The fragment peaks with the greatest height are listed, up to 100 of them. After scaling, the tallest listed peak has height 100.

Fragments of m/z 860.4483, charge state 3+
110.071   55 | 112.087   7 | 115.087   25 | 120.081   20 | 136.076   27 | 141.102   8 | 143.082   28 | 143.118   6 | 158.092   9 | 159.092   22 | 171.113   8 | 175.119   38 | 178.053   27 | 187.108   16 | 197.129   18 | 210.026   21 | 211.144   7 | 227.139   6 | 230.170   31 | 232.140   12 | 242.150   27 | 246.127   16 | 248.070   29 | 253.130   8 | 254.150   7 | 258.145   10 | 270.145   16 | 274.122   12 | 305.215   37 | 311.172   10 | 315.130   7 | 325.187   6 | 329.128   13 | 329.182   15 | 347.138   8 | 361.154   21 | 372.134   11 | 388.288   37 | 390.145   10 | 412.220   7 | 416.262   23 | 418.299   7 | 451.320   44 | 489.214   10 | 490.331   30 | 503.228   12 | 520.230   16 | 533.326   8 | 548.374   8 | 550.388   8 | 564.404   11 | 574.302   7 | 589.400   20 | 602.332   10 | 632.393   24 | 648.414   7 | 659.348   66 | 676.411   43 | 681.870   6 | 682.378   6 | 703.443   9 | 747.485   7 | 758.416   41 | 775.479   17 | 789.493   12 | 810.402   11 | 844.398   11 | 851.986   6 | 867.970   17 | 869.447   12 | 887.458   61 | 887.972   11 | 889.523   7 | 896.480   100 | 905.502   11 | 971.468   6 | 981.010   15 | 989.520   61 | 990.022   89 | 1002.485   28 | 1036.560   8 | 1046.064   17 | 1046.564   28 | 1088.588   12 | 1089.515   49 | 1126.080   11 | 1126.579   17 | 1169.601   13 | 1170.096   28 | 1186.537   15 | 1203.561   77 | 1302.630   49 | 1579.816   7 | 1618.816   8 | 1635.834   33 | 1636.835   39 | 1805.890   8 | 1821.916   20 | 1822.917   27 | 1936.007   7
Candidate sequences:
- AAVSC(cam)LWGK(tmtpro)VNSDEVGGEALGR: 99%
Modifications: carbamidomethylation on C5 and a TMTpro tag on K9; Mass error: +3.7 ppm; Bonds covered: 17 of 21; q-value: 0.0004; Measured neutral mass: 2578.323 Da; Order not fixed by the main ion series: L6-W7, G17-E18, A19-L20
Assigned peaks:
896.480,y15^2
1203.561,y12
659.348,y7
887.458,y9
1089.515,y11
1302.630,y13
676.411,int(WGK(tmtpro))
758.416,y8
175.119,y1
305.215,intact tag
490.331,int(GK(tmtpro))
248.070,int(SC(cam))
1046.564,y17^2+i
143.082,b2
1002.485,y10
1170.096,y19^2+i
242.150,b3
1822.917,b14+i
115.087,a2
416.262,y4
159.092,imm W
361.154,int(SC(cam)L)
589.400,int(GK(tmtpro)V)
1821.916,b14
775.479,int(WGK(tmtpro)V)
867.970,y14^2
1046.064,y17^2
1126.579,y18^2+i
187.108,int(VS)
246.127,int(C(cam)L-CO)
329.182,b4
1186.537,y12-NH3
1169.601,y19^2
329.128,int(VSC(cam)-H2O)
232.140,y2
274.122,int(C(cam)L)
789.493,int(LWGK(tmtpro))
869.447,y9-H2O
1126.080,y18^2
887.972,y15-NH3^2
311.172,b4-H2O
258.145,int(AVS)
489.214,b5
602.332,y6
158.092,y1-NH3
703.443,int(GK(tmtpro)VN)
347.138,int(VSC(cam))
171.113,int(AV)
315.130,int(GGEA)
112.087,imm R-NH3
143.118,int(AV-CO)

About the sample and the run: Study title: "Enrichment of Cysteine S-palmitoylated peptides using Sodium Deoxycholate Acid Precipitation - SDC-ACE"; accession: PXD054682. Species in the dataset: Acyrthosiphon pisum and Mus musculus. The sample: material: tissue membrane protein fraction (pooled TMT mix of six tissues); tmt channels: kidney, heart, brain, liver, brown adipose tissue, white adipose tissue (2 replicates each), tissue mixture; extract: SDC-ACE enriched de-palmitoylated peptides; method: TMTpro labelling, high pH RP fractionation, Orbitrap Exploris 480, HCD; fraction: high pH fraction 05. The protease used was trypsin. Spectra were acquired by HCD fragmentation.